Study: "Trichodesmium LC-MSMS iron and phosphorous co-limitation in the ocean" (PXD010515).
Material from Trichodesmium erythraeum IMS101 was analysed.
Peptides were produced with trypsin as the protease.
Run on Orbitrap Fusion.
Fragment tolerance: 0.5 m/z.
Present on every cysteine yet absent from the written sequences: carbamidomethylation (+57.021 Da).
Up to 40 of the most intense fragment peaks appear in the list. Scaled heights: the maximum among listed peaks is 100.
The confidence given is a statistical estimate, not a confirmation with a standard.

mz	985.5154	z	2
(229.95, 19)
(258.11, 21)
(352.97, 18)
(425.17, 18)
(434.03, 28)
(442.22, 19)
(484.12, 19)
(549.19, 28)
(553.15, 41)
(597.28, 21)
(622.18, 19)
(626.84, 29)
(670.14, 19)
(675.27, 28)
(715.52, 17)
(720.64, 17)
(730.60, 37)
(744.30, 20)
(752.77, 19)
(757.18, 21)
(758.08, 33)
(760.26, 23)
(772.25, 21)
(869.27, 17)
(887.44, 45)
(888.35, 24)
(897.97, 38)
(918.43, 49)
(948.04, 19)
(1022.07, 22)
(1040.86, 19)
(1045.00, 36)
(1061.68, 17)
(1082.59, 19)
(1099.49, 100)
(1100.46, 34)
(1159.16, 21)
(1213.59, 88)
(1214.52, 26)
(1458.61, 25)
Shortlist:
1. [Gln->pyro-Glu]-QGLSTTSVNPDGVQLLTTR	0.60
Measured neutral mass: 1969.016 Da
Peak labels:
1099.49 → y10+
1213.59 → y11+
887.44 → y8+
553.15 → b6-H2O+
1100.46 → y10+ M+1
1214.52 → y11+ M+1
888.35 → y8+ M+1
258.11 → y2-H2O+
757.18 → b8+
442.22 → a5+
1082.59 → y10-NH3+